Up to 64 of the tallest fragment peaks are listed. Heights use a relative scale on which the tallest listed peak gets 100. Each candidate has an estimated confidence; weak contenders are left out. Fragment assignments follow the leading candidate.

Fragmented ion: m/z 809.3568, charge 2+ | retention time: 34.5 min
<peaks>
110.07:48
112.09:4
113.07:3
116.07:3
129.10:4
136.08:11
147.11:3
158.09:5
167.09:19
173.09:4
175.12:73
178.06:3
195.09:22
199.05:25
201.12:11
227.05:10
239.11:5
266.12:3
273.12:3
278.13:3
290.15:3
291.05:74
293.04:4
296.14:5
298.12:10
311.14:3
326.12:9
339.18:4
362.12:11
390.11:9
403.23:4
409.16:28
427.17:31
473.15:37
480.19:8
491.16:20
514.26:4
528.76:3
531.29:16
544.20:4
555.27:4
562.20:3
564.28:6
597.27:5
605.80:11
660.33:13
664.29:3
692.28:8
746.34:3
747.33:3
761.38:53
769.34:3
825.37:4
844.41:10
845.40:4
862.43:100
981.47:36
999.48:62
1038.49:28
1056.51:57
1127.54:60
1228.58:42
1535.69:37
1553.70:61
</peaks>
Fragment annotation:
- 110.07: imm(H)
- 112.09: imm(R-NH3)
- 158.09: y1-NH3
- 167.09: GH-CO internal
- 173.09: TA internal
- 175.12: y1
- 195.09: GH internal
- 201.12: VT internal
- 227.05: b2-CH4SO
- 239.11: HT internal
- 266.12: AGH internal
- 273.12: y2-NH3
- 278.13: GHT-H2O internal
- 290.15: y2
- 291.05: b2
- 296.14: GHT internal
- 326.12: b3-CH4SO
- 362.12: a3
- 390.11: b3
- 403.23: y3
- 427.17: b4-CH4SO
- 473.15: b4-H2O
- 491.16: b4
- 514.26: y4-NH3
- 528.76: y9²⁺
- 531.29: y4
- 544.20: b5-H2O
- 555.27: y10-H2O²⁺
- 562.20: b5
- 564.28: y10²⁺
- 605.80: y11-H2O²⁺
- 660.33: y5
- 692.28: b7-CH4SO
- 761.38: y6
- 844.41: y7-H2O
- 845.40: y7-NH3
- 862.43: y7
- 981.47: y8-H2O
- 999.48: y8
- 1038.49: y9-H2O
- 1056.51: y9
- 1127.54: y10
- 1228.58: y11
Best candidate: C(pyrocam)M(ox)VTAGHTTEQLDR
Posterior probability: 90%
Modified residues: cyclised carbamidomethylation on C1 and oxidation on M2
Precursor error: +4.2 ppm
Backbone bonds with an ion: 12 of 13
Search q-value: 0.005

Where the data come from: Protease for the digest: trypsin. Mass spectrometer used: Q Exactive.